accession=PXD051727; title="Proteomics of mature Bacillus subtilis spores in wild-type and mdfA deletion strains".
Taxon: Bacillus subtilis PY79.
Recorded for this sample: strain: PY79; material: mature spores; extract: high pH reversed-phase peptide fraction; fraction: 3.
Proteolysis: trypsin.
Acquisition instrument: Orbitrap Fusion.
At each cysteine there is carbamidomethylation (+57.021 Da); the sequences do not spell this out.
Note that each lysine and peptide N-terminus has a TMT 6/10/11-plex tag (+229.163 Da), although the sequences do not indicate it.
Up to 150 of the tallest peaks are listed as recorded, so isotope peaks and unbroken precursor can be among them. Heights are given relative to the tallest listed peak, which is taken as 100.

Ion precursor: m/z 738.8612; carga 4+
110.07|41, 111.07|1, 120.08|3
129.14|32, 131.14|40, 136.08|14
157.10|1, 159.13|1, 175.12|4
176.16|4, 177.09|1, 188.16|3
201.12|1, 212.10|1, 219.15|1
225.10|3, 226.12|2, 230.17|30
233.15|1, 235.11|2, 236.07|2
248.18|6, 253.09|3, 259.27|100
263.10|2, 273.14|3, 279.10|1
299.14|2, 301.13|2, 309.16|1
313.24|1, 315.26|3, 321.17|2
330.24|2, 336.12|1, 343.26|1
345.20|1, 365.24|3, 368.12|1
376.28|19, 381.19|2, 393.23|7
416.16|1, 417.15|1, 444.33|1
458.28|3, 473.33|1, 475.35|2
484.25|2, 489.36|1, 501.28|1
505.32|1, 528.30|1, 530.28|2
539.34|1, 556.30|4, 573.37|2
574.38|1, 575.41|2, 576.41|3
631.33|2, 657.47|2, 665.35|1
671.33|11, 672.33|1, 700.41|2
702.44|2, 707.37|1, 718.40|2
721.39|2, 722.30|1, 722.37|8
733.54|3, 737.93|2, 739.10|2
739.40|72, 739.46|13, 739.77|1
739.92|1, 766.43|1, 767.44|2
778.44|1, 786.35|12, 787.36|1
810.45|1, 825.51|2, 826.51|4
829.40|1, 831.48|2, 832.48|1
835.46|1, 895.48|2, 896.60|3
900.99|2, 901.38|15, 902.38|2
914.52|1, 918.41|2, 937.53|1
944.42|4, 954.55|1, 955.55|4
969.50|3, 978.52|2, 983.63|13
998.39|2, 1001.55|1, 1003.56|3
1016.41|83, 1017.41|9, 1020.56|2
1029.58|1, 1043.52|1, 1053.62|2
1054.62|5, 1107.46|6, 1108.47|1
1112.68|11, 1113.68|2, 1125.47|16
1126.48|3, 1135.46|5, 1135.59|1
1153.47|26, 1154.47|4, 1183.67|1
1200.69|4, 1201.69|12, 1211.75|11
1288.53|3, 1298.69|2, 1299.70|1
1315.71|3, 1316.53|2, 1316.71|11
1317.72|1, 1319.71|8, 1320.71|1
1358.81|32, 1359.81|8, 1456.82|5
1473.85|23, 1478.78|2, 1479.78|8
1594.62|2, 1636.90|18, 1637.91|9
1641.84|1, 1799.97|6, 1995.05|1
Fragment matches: 376.28 is y1 +K | 733.54 is y2 +K | 896.60 is y3 +Y | 983.63 is y4 +S | 1112.68 is y5 +E | 1211.75 is y6 +V | 1358.81 is y7 +F | 1473.85 is y8 +D | 1636.90 is y9 +Y | 1799.97 is y10 +Y | 393.23 is b1 +Y | 556.30 is b2 +Y | 671.33 is b3 +D | 786.35 is b4 +D | 901.38 is b5 +D | 1016.41 is b6 +D | 1153.47 is b7 +H | 1316.53 is b8 +Y | 1594.62 is b10 +YD | 1456.82 is y8-NH3 | 998.39 is b6-H2O | 1135.46 is b7-H2O | 365.24 is a1 | 528.30 is a2 | 1125.47 is a7 | 1288.53 is a8 | 225.10 is internal DH-CO | 235.11 is internal DF-CO | 253.09 is internal DH | 263.10 is internal DF | 273.14 is internal HY-CO | 279.10 is internal YD | 301.13 is internal HY | 368.12 is internal DDH | 416.16 is internal DHY | 110.07 is H immonium | 120.08 is F immonium | 136.08 is Y immonium | 230.17 is tag ion | 129.14 is reporter | 131.14 is reporter | 111.07 is H immonium 13C | 672.33 is b3 13C | 787.36 is b4 13C | 902.38 is b5 13C | 1017.41 is b6 13C | 1113.68 is y5 13C | 1126.48 is a7 13C | 1154.47 is b7 13C | 1359.81 is y7 13C | 1637.91 is y9 13C
Best hit: YYDDDDHYYDFVESYKK [0.99]
Formula: C129[13C]12H193N24[15N]3O42
Calculated mass: 2951.4110 Da
Precursor error: +1.6 ppm
Explained intensity: 58%
Bonds covered: 16 of 16
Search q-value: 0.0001
From protein: Uncharacterized protein YnzH (ynzH, O31802)
Species: Bacillus subtilis